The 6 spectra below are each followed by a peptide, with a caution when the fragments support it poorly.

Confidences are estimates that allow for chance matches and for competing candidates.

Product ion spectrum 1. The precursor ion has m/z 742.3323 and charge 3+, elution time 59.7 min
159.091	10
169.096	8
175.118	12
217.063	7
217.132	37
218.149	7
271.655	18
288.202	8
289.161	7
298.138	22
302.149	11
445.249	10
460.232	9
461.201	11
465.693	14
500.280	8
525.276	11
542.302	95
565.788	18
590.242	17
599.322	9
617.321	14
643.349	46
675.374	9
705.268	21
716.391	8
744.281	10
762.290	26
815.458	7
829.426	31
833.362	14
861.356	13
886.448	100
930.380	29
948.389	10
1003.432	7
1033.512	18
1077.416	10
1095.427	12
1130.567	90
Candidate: PAEYEDGVSM[+15.9949]PFGWTPGVNR, 99%
Interpreted peaks: 159.091: W immonium, 169.096: b2, 175.118: y1, 271.655: y5++, 289.161: y2, 298.138: b3, 302.149: internal-PFG, 445.249: y4, 461.201: b4, 525.276: y5-NH3, 542.302: y5, 565.788: y10++, 590.242: b5, 643.349: y6, 705.268: b6, 744.281: b7-H2O, 762.290: b7, 829.426: y7, 833.362: a8, 861.356: b8, 886.448: y8, 930.380: b9-H2O, 948.389: b9, 1033.512: y9, 1077.416: b10-H2O, 1095.427: b10, 1130.567: y10

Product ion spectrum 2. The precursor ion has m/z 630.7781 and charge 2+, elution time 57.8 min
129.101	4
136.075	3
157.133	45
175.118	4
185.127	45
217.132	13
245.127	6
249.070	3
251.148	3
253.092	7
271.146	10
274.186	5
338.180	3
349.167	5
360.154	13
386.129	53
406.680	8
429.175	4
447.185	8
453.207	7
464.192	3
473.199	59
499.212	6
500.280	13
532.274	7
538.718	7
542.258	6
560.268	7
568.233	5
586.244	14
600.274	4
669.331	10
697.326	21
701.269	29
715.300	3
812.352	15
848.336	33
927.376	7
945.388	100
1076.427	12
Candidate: ALMPFDSLHDD, 99%
Interpreted peaks: 157.133: a2, 185.127: b2, 217.132: internal-PF-CO, 245.127: internal-PF, 249.070: y2, 251.148: internal-LH, 253.092: internal-HD, 338.180: internal-SLH, 360.154: internal-PFD, 386.129: y3, 447.185: internal-PFDS, 453.207: internal-DSLH, 464.192: y8-H2O++, 473.199: y8++, 499.212: y4, 538.718: y9++, 560.268: internal-PFDSL, 568.233: y5-H2O, 586.244: y5, 697.326: internal-PFDSLH, 701.269: y6, 848.336: y7, 927.376: y8-H2O, 945.388: y8, 1076.427: y9

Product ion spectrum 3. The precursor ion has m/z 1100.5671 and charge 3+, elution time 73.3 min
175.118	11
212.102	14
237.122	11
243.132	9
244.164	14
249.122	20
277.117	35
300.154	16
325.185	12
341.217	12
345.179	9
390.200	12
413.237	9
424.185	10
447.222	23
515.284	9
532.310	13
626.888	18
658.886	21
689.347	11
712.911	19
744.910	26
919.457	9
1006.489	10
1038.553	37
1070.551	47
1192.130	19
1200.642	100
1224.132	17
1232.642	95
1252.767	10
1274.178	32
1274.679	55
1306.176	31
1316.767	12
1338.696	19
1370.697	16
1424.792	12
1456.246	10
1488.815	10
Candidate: FELGLEFPNLPYYIDGDVK[+57.0215]LTQSMAIIR, 25%; alternatively FELGLEFPNLPYYIDGDVKLTQSM[+57.0215]AIIR, 10%
Interpreted peaks for the first candidate: 175.118: y1, 212.102: internal-PN, 243.132: internal-EL, 249.122: a2, 277.117: b2, 300.154: internal-ELG, 325.185: internal-PNL, 390.200: b3, 413.237: internal-ELGL, 424.185: internal-PYY, 447.222: b4, 658.886: y11++, 689.347: b6, 744.910: y13++, 1070.551: y18++, 1224.132: y21-NH3++, 1232.642: y21++, 1306.176: y22++, 1316.767: y11, 1370.697: y23++, 1488.815: y13

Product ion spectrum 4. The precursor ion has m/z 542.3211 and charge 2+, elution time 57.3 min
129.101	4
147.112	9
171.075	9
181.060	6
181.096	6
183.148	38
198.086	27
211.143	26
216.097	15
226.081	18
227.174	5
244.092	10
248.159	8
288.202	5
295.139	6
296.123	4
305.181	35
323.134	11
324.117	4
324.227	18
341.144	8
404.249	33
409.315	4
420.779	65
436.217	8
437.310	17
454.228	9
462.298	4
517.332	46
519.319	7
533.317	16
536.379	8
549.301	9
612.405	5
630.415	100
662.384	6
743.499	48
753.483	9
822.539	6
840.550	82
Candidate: [+27.9949]-QSPLKLLEK, 45%; alternatively QS[+27.9949]PLKLLEK, 20%; alternatively [+27.9949]-QSPLLKLEK, 20%
Interpreted peaks for the first candidate: 129.101: y1-H2O, 147.112: y1, 183.148: internal-PL-CO, 211.143: internal-PL, 216.097: a2, 226.081: b2-H2O, 227.174: internal-LL, 244.092: b2, 323.134: b3-H2O, 324.117: b3-NH3, 341.144: b3, 420.779: y7++, 436.217: b4-H2O, 454.228: b4, 533.317: precursor-H2O++, 612.405: y5-H2O, 630.415: y5, 743.499: y6, 822.539: y7-H2O, 840.550: y7

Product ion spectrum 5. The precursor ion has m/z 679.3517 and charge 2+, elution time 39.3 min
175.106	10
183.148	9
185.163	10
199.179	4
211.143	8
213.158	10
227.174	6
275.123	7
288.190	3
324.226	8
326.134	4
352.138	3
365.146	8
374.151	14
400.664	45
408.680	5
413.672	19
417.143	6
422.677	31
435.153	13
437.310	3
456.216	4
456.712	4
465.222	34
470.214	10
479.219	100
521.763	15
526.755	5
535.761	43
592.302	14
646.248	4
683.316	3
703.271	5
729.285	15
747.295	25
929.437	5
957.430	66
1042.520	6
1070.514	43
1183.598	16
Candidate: HHC[+57.0215]PNTPIILVG, 99%
Interpreted peaks: 175.106: y2, 183.148: internal-PI-CO, 185.163: internal-LV-CO, 199.179: internal-II-CO, 211.143: internal-PI, 213.158: internal-LV, 227.174: internal-II, 275.123: b2, 288.190: y3, 324.226: internal-PII, 365.146: b6-H2O++, 374.151: b6++, 413.672: b7-H2O++, 417.143: b3-H2O, 422.677: b7++, 435.153: b3, 437.310: internal-PIIL, 470.214: b8-H2O++, 479.219: b8++, 526.755: b9-H2O++, 535.761: b9++, 592.302: b10++, 646.248: b5, 729.285: b6-H2O, 747.295: b6, 929.437: a8, 957.430: b8, 1042.520: a9, 1070.514: b9, 1183.598: b10

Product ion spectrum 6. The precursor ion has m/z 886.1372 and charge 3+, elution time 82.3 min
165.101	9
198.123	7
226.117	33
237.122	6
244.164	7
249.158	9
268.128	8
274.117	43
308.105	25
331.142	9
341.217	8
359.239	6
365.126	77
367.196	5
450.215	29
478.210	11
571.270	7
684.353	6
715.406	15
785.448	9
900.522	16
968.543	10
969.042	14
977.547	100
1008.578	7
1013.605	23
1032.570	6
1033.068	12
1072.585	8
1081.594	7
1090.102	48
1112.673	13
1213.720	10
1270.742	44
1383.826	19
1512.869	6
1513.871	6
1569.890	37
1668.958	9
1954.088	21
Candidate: FC[+57.0215]GLPQPSTVGELGTVLK[+57.0215]NLELAR, 90%
Interpreted peaks: 198.123: internal-PQ-CO, 226.117: internal-PQ, 308.105: b2, 331.142: internal-C[+57.0215]GL, 359.239: y3, 365.126: b3, 450.215: a4, 478.210: b4, 571.270: internal-PSTVGE, 715.406: y6, 785.448: y14++, 900.522: y7, 968.543: y18-H2O++, 969.042: y18-NH3++, 977.547: y18++, 1013.605: y8, 1032.570: y19-H2O++, 1033.068: y19-NH3++, 1081.594: y20-NH3++, 1090.102: y20++, 1112.673: y9, 1213.720: y10, 1270.742: y11, 1383.826: y12, 1512.869: y13, 1513.871: y13 M+1, 1569.890: y14, 1668.958: y15, 1954.088: y18

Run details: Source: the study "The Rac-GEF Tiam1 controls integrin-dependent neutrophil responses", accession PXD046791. The sample material stems from Mus musculus. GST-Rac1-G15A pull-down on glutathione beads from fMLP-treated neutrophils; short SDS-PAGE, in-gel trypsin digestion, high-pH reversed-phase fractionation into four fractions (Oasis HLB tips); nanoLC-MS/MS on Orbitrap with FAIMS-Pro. Recorded for this sample: material: neutrophils; treatment: fMLP; bait GST-Rac1-G15A; extract: GST-Rac1-G15A pull-down, high-pH reversed-phase fractions. Proteolytic enzyme: trypsin. MS2 spectra: HCD, acquired on Orbitrap Fusion Lumos.